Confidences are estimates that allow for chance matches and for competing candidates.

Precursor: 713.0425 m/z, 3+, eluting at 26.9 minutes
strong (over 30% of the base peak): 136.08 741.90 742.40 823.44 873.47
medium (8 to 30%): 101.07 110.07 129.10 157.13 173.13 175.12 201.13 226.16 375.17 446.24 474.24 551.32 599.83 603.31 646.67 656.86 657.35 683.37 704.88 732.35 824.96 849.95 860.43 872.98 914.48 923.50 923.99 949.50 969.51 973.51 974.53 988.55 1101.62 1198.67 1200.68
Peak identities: 175.12 -> y(1), 603.31 -> y(5), 732.35 -> y(6), 860.43 -> y(7), 973.51 -> y(8), 1101.62 -> y(9), 551.32 -> y(9)^2, 1198.67 -> y(10), 599.83 -> y(10)^2, 656.86 -> y(11)^2, 741.90 -> y(13)^2, 823.44 -> y(14)^2, 872.98 -> y(15)^2, 923.50 -> y(16)^2, 704.88 -> y(12)-NH3^2, 914.48 -> y(16)-H2O^2, 375.17 -> b(4)-H2O, 474.24 -> b(5)-H2O, 101.07 -> a(2), 173.13 -> internal-TV-CO, 201.13 -> internal-TV, 226.16 -> internal-PK, 136.08 -> Imm-Y, 742.40 -> y(13)^2 M+1
Leading candidate: AGYTVYGINPKLQEIEGER
Conf.: confident, 99%
Theoretical neutral mass: 2136.0851 Da
Explained intensity: 70%
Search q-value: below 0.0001
Species: Acididesulfobacillus acetoxydans
Order not fixed by the main ion series: A1-Y3, G7-I8, I15-E18

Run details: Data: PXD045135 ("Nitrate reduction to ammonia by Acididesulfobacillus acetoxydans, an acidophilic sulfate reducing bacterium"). The material is from Acididesulfobacillus acetoxydans. Sample details: strain: DSM 29876; material: cells; medium: anoxic basal medium with glycerol and yeast extract; time: mid-exponential phase; treatment: sulfate as electron acceptor (20 mM sulfate). The proteins were cleaved with trypsin. Peptides were fragmented with HCD and the spectra were recorded on Orbitrap Exploris 480.